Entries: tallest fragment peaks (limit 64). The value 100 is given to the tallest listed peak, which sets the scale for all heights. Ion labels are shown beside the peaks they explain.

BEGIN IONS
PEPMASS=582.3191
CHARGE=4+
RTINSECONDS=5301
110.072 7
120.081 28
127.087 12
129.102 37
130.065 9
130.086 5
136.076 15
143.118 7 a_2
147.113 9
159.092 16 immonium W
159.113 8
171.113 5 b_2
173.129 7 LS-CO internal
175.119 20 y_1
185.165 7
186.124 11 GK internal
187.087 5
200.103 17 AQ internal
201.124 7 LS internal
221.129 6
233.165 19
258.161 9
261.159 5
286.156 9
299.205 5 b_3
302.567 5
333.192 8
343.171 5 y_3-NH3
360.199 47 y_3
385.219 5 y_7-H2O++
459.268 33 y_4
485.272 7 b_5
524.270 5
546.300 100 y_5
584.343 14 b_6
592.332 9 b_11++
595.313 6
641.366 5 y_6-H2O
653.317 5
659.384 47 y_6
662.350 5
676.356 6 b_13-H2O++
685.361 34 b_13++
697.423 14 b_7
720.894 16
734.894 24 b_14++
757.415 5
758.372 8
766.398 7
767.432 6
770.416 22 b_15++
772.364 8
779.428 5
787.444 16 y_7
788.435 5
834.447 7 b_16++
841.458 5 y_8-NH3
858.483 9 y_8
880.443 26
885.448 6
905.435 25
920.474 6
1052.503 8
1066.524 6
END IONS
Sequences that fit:
1. IGKGEVIKGWDEGVAQLSVGQR | confident, 99%
Modifications: none; Calculated mass: 2325.2441 Da; Backbone bonds with an ion: 14 of 21; Observed mass: 2325.247 Da; Stretches of unproven order: I1-G2, G4-E5, K8-D11, E12-G13, G20-Q21

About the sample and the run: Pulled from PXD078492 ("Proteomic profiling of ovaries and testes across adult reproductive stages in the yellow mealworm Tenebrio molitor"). Taxonomy: Tenebrio molitor. Conditions of this sample: material: ovary; time: 1 days post-eclosion. Proteolysis was carried out with trypsin. Acquisition: HCD on Q Exactive HF.